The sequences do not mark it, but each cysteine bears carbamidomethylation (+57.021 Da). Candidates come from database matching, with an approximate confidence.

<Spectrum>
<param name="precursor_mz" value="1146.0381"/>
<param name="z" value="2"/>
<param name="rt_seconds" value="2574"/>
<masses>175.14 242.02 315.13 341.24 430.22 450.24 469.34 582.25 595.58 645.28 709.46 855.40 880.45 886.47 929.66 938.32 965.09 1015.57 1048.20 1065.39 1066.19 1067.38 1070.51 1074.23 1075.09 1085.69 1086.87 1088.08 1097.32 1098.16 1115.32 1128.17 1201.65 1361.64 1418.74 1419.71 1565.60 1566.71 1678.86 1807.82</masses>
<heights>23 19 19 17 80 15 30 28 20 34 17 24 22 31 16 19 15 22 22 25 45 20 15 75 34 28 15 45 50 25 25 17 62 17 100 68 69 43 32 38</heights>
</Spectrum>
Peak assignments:
y1 +R 175.14
y4 +PSA 430.22
y6 +SQ 645.28
y8 +LQ 886.47
y9 +E 1015.57
y11 +GE 1201.65
y12 +C 1361.64
y13 +G 1418.74
y14 +F 1565.60
y15 +I 1678.86
y20^2 1074.23
b3 +GSP 242.02
y3-H2O 315.13
b8-NH3 709.46
b9-H2O 855.40
y13 isotope 1419.71
y14 isotope 1566.71
Candidate peptides:
1. GSPGSVQIFGCGEELQSQPSAR, 99%
Modifications: only the fixed ones | Molecular formula: C95H151N29O35S | Monoisotopic mass: 2290.0648 Da | Matched intensity: 56% | Cleavages seen: 12 of 21

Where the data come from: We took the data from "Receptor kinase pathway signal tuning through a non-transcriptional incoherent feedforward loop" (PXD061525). The sample is from Arabidopsis thaliana. Sample conditions: treatment: CLE45 peptide; material: roots; dose: 20 nM; time: 3 h treatment; extract: anti-GFP immunoprecipitate, gel lane 15-250 kDa. Enzyme: trypsin. Measurements were performed with Orbitrap Fusion as the instrument. Fragment masses are of low resolution, good to about 0.5 m/z.